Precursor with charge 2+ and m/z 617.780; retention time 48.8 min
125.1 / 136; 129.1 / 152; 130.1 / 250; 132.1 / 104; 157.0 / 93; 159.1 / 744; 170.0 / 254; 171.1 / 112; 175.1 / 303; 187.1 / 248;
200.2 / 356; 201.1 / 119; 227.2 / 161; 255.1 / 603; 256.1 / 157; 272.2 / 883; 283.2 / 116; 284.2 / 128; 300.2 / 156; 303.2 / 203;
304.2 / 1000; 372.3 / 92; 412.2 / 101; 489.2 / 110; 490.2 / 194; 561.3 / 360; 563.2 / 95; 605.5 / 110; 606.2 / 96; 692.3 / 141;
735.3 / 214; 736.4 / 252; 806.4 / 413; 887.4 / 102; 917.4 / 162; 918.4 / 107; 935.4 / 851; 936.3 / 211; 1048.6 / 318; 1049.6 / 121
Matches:
  WLENMAADER (very high, 99%)
Modifications: none | Backbone bonds with an ion: 8 of 9 | Measured neutral mass: 1233.545 Da | Order not fixed by the main ion series: A7-D8
Explained peaks:
125.1 / 136 = none; 129.1 / 152 = none; 130.1 / 250 = none; 132.1 / 104 = none; 157.0 / 93 = none; 159.1 / 744 = none; 170.0 / 254 = none; 171.1 / 112 = none; 175.1 / 303 = y1; 187.1 / 248 = none;
200.2 / 356 = none; 201.1 / 119 = none; 227.2 / 161 = none; 255.1 / 603 = none; 256.1 / 157 = none; 272.2 / 883 = a2; 283.2 / 116 = b2-NH3; 284.2 / 128 = none; 300.2 / 156 = b2; 303.2 / 203 = none;
304.2 / 1000 = y2; 372.3 / 92 = none; 412.2 / 101 = none; 489.2 / 110 = none; 490.2 / 194 = y4; 561.3 / 360 = y5; 563.2 / 95 = none; 605.5 / 110 = none; 606.2 / 96 = none; 692.3 / 141 = y6;
735.3 / 214 = none; 736.4 / 252 = none; 806.4 / 413 = y7; 887.4 / 102 = none; 917.4 / 162 = y8-H2O; 918.4 / 107 = none; 935.4 / 851 = y8; 936.3 / 211 = y8 13C; 1048.6 / 318 = y9; 1049.6 / 121 = y9 13C

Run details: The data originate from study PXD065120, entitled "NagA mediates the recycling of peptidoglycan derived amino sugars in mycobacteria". The sample was sourced from Mycolicibacterium smegmatis. Conditions of this sample: material: whole cells; medium: Middlebrook 7H9; time: mid-exponential phase (OD600 0.8); genotype: wild type. Digested with trypsin. Source instrument: Orbitrap Fusion. Fragments were measured at unit resolution, so match them within 0.5 m/z.